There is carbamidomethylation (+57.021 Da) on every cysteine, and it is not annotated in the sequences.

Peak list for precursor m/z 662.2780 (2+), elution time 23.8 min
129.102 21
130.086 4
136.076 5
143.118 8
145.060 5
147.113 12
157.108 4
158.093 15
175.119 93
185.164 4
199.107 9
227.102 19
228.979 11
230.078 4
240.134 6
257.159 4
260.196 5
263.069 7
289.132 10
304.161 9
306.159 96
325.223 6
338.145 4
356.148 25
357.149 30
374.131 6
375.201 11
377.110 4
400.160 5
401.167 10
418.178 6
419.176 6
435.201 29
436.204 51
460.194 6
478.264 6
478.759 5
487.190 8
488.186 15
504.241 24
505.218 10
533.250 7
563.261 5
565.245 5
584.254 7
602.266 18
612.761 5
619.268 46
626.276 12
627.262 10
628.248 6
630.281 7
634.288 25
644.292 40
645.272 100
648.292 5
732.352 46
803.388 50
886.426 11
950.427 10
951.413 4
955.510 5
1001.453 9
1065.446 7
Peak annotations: 175.12 [y1 +R], 304.16 [y2 +E], 375.20 [y3 +A], 504.24 [y4 +E], 619.27 [y5 +D], 732.35 [y6 +L], 803.39 [y7 +A], 950.43 [y8 +M[+15.9949]], 1065.45 [y9 +D], 145.06 [b2 +GS], 374.13 [b4 +ND], 157.11 [y1-H2O], 158.09 [y1-NH3], 886.43 [y8-CH4SO], 1001.45 [y9-CH4SO], 630.28 [parent-CH4SO++], 377.11 [internal-NDM[+15.9949]]
Peptide: GSNDM[+15.9949]ALDEAER
Estimated confidence: 99%
Modified residues: oxidation on M5 | Formula: C50H82N16O24S | Bonds covered: 10 of 11 | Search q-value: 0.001 | Precursor neutral mass: 1322.541 Da

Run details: Digestion of the proteins employed trypsin. For these measurements the instrument was Orbitrap Exploris 480 and fragmentation was done by HCD.